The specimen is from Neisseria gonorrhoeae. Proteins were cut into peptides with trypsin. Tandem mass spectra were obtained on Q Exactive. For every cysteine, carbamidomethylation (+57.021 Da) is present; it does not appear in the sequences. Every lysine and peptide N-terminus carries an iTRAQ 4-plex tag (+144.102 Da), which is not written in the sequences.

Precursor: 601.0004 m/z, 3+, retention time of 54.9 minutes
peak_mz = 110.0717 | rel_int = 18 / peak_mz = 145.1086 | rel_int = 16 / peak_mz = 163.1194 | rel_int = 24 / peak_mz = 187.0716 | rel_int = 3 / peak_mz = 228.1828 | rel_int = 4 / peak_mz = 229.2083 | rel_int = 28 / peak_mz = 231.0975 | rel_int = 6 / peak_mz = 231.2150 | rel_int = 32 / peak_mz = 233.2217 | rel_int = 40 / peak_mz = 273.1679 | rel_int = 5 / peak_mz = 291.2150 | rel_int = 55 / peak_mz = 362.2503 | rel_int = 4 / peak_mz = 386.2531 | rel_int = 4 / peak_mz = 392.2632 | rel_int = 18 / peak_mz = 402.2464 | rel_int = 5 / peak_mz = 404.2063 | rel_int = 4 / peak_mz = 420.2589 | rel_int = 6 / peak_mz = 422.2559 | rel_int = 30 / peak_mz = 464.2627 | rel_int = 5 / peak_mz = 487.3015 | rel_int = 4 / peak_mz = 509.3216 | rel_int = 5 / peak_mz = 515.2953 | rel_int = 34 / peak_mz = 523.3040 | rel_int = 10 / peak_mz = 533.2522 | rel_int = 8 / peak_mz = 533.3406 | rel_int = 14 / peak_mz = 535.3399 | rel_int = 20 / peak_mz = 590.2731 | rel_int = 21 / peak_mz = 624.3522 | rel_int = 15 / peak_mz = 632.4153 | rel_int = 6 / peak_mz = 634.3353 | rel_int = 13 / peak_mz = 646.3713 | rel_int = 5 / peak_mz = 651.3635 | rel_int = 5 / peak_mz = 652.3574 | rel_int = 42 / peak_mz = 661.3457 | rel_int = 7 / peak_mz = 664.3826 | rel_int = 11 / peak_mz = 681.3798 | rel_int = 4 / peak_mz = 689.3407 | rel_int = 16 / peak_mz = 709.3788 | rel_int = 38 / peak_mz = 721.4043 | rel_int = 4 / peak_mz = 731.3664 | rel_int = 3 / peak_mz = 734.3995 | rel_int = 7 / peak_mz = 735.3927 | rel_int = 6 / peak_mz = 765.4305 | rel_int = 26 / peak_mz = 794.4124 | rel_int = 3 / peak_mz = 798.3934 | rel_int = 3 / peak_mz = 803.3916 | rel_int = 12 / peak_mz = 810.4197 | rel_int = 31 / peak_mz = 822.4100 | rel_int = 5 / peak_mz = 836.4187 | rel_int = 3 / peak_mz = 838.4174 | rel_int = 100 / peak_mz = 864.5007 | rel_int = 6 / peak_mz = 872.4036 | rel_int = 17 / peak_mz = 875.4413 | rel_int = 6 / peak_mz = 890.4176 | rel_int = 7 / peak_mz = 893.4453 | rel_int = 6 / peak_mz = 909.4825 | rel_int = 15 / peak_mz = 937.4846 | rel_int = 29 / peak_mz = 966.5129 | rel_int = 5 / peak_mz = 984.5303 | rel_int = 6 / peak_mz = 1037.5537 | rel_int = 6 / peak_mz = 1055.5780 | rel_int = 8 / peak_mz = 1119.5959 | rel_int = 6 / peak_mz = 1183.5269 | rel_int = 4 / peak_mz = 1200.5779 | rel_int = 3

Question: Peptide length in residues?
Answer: Its length is 13 residues.

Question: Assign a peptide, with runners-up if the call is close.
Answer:
1. QLEHGEVVTELMK, very likely, 90%

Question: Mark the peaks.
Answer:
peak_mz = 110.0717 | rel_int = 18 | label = H immonium / peak_mz = 145.1086 | rel_int = 16 | label = tag ion / peak_mz = 163.1194 | rel_int = 24 | label = unassigned / peak_mz = 187.0716 | rel_int = 3 | label = internal GE / peak_mz = 228.1828 | rel_int = 4 | label = unassigned / peak_mz = 229.2083 | rel_int = 28 | label = unassigned / peak_mz = 231.0975 | rel_int = 6 | label = internal TE / peak_mz = 231.2150 | rel_int = 32 | label = unassigned / peak_mz = 233.2217 | rel_int = 40 | label = unassigned / peak_mz = 273.1679 | rel_int = 5 | label = b1 / peak_mz = 291.2150 | rel_int = 55 | label = y1 / peak_mz = 362.2503 | rel_int = 4 | label = unassigned / peak_mz = 386.2531 | rel_int = 4 | label = b2 / peak_mz = 392.2632 | rel_int = 18 | label = unassigned / peak_mz = 402.2464 | rel_int = 5 | label = unassigned / peak_mz = 404.2063 | rel_int = 4 | label = unassigned / peak_mz = 420.2589 | rel_int = 6 | label = unassigned / peak_mz = 422.2559 | rel_int = 30 | label = y2 / peak_mz = 464.2627 | rel_int = 5 | label = unassigned / peak_mz = 487.3015 | rel_int = 4 | label = a3 / peak_mz = 509.3216 | rel_int = 5 | label = unassigned / peak_mz = 515.2953 | rel_int = 34 | label = b3 / peak_mz = 523.3040 | rel_int = 10 | label = unassigned / peak_mz = 533.2522 | rel_int = 8 | label = unassigned / peak_mz = 533.3406 | rel_int = 14 | label = unassigned / peak_mz = 535.3399 | rel_int = 20 | label = y3 / peak_mz = 590.2731 | rel_int = 21 | label = unassigned / peak_mz = 624.3522 | rel_int = 15 | label = unassigned / peak_mz = 632.4153 | rel_int = 6 | label = unassigned / peak_mz = 634.3353 | rel_int = 13 | label = unassigned / peak_mz = 646.3713 | rel_int = 5 | label = y4-H2O / peak_mz = 651.3635 | rel_int = 5 | label = unassigned / peak_mz = 652.3574 | rel_int = 42 | label = b4 / peak_mz = 661.3457 | rel_int = 7 | label = unassigned / peak_mz = 664.3826 | rel_int = 11 | label = y4 / peak_mz = 681.3798 | rel_int = 4 | label = a5 / peak_mz = 689.3407 | rel_int = 16 | label = unassigned / peak_mz = 709.3788 | rel_int = 38 | label = b5 / peak_mz = 721.4043 | rel_int = 4 | label = unassigned / peak_mz = 731.3664 | rel_int = 3 | label = unassigned / peak_mz = 734.3995 | rel_int = 7 | label = unassigned / peak_mz = 735.3927 | rel_int = 6 | label = unassigned / peak_mz = 765.4305 | rel_int = 26 | label = y5 / peak_mz = 794.4124 | rel_int = 3 | label = unassigned / peak_mz = 798.3934 | rel_int = 3 | label = unassigned / peak_mz = 803.3916 | rel_int = 12 | label = unassigned / peak_mz = 810.4197 | rel_int = 31 | label = a6 / peak_mz = 822.4100 | rel_int = 5 | label = unassigned / peak_mz = 836.4187 | rel_int = 3 | label = unassigned / peak_mz = 838.4174 | rel_int = 100 | label = b6 / peak_mz = 864.5007 | rel_int = 6 | label = y6 / peak_mz = 872.4036 | rel_int = 17 | label = unassigned / peak_mz = 875.4413 | rel_int = 6 | label = unassigned / peak_mz = 890.4176 | rel_int = 7 | label = unassigned / peak_mz = 893.4453 | rel_int = 6 | label = unassigned / peak_mz = 909.4825 | rel_int = 15 | label = unassigned / peak_mz = 937.4846 | rel_int = 29 | label = b7 / peak_mz = 966.5129 | rel_int = 5 | label = unassigned / peak_mz = 984.5303 | rel_int = 6 | label = unassigned / peak_mz = 1037.5537 | rel_int = 6 | label = unassigned / peak_mz = 1055.5780 | rel_int = 8 | label = unassigned / peak_mz = 1119.5959 | rel_int = 6 | label = b9-H2O / peak_mz = 1183.5269 | rel_int = 4 | label = unassigned / peak_mz = 1200.5779 | rel_int = 3 | label = unassigned
Apparently also in the isolation window: MQEGVNSLM(ox)QMTK (3+), giving 392.26 is y2; 404.21 is b2; 523.30 is y3; 533.25 is b3; 590.27 is b4; 651.36 is y4; 689.34 is b5; 798.39 is y5; 890.42 is b7